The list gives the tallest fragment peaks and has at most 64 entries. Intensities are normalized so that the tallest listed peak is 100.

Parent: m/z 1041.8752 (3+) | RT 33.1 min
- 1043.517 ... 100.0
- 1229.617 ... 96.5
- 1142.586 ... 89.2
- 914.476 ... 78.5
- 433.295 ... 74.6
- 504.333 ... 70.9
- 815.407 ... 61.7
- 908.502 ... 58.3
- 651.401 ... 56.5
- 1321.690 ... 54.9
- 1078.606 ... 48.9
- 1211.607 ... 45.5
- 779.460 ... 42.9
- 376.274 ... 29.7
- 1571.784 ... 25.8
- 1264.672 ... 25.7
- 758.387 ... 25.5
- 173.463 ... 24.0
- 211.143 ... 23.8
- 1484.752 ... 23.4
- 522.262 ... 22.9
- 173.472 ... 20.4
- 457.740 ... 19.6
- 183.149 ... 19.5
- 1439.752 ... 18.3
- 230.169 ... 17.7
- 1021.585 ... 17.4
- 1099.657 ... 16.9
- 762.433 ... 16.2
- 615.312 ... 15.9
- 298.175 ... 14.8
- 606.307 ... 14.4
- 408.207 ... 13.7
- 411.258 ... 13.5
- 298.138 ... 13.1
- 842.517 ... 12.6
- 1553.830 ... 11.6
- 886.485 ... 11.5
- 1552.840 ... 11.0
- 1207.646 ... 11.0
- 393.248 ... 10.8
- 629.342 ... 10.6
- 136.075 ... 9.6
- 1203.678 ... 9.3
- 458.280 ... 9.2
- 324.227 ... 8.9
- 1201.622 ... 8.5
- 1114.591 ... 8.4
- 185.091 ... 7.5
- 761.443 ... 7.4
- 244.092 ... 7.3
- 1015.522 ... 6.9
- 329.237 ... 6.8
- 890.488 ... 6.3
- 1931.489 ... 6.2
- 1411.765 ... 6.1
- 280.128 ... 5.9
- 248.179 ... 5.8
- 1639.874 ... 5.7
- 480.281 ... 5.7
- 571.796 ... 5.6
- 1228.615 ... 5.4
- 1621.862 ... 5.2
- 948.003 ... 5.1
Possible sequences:
- (+229.16)-VEGNEGVEVSPLLSYGGEGLEQFAGK(+229.16), 0.99
Modified residues: a TMT 6/10/11-plex tag on the N-terminus and a TMT 6/10/11-plex tag on K26
Error: -4.5 ppm
Intensity explained: 84%
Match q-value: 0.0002
From protein: UDP-N-acetylglucosamine diphosphorylase (CTHT_0058610, G0SCW5)
Location: 451-476
Ions assigned:
- Y immonium, 136.075
- int. PL-CO, 183.149
- int. SP, 185.091
- int. PL, 211.143
- tag ion, 230.169
- int. NE, 244.092
- int. SPL, 298.175
- int. PLL, 324.227
- b1, 329.237
- y1, 376.274
- int. SPLL, 411.258
- y2, 433.295
- b2, 458.280
- y3, 504.333
- b4, 629.342
- y4, 651.401
- b5, 758.387
- y5-NH3, 762.433
- y5, 779.460
- b6, 815.407
- a7, 886.485
- y6-H2O, 890.488
- y6, 908.502
- b7, 914.476
- y16(2+), 948.003
- a8, 1015.522
- y7, 1021.585
- b8, 1043.517
- y8, 1078.606
- a9, 1114.591
- b9, 1142.586
- a10, 1201.622
- y9, 1207.646
- b10-H2O, 1211.607
- b10, 1229.617
- y10, 1264.672
- y11, 1321.690
- a12, 1411.765
- b12, 1439.752
- y12, 1484.752
- b13, 1552.840
- y13, 1571.784
- b14-H2O, 1621.862
- b14, 1639.874

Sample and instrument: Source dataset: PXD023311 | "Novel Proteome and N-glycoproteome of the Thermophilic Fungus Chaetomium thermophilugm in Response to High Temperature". This sample is of Thermochaetoides thermophila origin. The sample: strain: CGMCC 3.17990; material: mycelium; medium: CCM medium; time: 3 days growth; temperature: 30, 50 and 55 °C mixed in one TMT set; fraction: 14. The digesting enzyme was trypsin. Precursors were fragmented using HCD; instrument: Q Exactive Plus.